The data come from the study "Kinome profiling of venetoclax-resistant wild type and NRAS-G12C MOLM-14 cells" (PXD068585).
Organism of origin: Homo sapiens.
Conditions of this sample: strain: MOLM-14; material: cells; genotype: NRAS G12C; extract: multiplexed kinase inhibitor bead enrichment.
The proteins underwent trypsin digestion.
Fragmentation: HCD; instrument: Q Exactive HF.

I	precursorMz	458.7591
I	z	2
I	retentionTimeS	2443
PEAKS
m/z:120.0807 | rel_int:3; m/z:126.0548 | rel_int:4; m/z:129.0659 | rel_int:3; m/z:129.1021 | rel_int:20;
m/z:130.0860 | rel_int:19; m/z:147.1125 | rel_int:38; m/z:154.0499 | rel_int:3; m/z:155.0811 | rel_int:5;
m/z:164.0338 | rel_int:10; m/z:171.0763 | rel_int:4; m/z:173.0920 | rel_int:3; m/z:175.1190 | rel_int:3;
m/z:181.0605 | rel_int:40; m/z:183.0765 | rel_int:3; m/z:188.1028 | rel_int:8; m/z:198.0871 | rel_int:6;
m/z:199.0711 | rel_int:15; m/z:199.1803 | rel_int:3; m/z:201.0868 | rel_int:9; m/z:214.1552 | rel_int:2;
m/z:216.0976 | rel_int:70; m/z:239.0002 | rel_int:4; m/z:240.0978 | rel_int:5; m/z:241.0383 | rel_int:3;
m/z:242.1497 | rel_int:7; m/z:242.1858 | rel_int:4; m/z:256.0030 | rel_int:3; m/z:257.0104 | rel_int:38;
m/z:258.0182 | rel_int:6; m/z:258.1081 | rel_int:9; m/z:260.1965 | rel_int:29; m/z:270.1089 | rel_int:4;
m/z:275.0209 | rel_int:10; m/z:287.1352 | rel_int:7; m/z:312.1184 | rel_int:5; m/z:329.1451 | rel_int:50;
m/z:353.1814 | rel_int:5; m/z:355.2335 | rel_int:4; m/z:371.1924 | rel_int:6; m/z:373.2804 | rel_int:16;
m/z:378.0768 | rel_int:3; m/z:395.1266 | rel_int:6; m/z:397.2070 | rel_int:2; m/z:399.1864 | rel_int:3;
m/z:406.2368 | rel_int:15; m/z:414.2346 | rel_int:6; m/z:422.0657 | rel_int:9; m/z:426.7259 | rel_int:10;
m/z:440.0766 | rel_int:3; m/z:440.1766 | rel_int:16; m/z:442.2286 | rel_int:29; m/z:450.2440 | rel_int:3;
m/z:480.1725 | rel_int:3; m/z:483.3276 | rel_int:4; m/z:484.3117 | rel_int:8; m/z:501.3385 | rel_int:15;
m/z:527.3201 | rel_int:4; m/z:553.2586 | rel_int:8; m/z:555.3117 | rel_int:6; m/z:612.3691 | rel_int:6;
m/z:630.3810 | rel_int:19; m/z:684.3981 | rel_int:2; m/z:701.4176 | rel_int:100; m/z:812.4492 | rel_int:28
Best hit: SQAEQLLK, near certain, 99%
Modified residues: none | Chemical formula: C39H69N11O14 | Calculated mass: 915.5025 Da | Precursor mass error: +1.2 ppm | Intensity explained: 72% | Cleavages seen: 6 of 7 | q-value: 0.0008 | Protein's organism: Homo sapiens
What each peak is: y6 (701.4176) | b2 (216.0976) | int QAE (329.1451) | y1 (147.1125) | y2 (260.1965) | int AEQL (442.2286) | y7-NH3 (812.4492) | y1-H2O (129.1021) | y1-NH3 (130.0860) | y5 (630.3810) | y3 (373.2804) | y4 (501.3385) | b2-NH3 (199.0711) | y7-H2O 2+ (406.2368) | int EQ (258.1081) | int AE (201.0868) | y4-NH3 (484.3117) | a2 (188.1028) | b3 (287.1352) | int QL (242.1497) | b2-H2O (198.0871) | y5-H2O (612.3691) | int EQL (371.1924) | int EQL-H2O (353.1814) | int EQ-H2O (240.0978) | int QLL (355.2335) | y4-H2O (483.3276) | y2-H2O (242.1858) | b3-NH3 (270.1089) | int AE-CO (173.0920) | int AE-H2O (183.0765) | precursor-NH3 2+ (450.2440) | y6-NH3 (684.3981) | int QL-CO (214.1552)